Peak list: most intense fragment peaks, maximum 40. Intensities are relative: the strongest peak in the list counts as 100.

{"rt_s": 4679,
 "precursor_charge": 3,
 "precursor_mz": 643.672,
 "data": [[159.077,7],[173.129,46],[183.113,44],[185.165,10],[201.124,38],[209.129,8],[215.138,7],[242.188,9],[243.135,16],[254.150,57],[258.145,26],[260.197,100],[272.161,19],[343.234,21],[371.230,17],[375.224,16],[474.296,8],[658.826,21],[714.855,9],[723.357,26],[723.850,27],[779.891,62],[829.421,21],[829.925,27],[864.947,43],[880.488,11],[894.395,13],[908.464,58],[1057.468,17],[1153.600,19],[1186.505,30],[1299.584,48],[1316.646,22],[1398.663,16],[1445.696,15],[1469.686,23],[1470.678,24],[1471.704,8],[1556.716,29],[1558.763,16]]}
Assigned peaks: 260.197 (y2 +IK) | 375.224 (y3 +D) | 474.296 (y4 +V) | 880.488 (y7 +RSY) | 1153.600 (y10 +SAD) | 1316.646 (y11 +Y) | 658.826 (y11^2+) | 1445.696 (y12 +E) | 723.357 (y12^2+) | 1558.763 (y13 +I) | 779.891 (y13^2+) | 829.421 (y14^2+ +V) | 864.947 (y15^2+ +A) | 908.464 (y16^2+ +S) | 201.124 (b2 +IS) | 272.161 (b3 +A) | 371.230 (b4 +V) | 242.188 (y2-18) | 183.113 (b2-18) | 254.150 (b3-18) | 173.129 (a2) | 343.234 (a4) | 159.077 (int SA) | 215.138 (int IE-28) | 243.135 (int IE) | 258.145 (int SAV) | 829.925 (y14^2+ isotope)
Top hit: ISAVIEYSADRSYVDIK
Match probability: 99%
Elemental formula: C86H137N21O29
Share of listed intensity explained: 75%
Protein match: Vitellogenin-6 (BV898_04117, A0A1W0X3L9)
Protein positions: 1540-1556
Neutral mass: 1927.994 Da

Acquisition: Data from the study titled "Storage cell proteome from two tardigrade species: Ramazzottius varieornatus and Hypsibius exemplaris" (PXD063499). The study's record names Ramazzottius varieornatus and Hypsibius exemplaris. Sample details: material: storage cells; treatment: starved 48 h. The peptides come from proteins digested with trypsin. How were the spectra acquired? On Orbitrap Exploris 480, using HCD.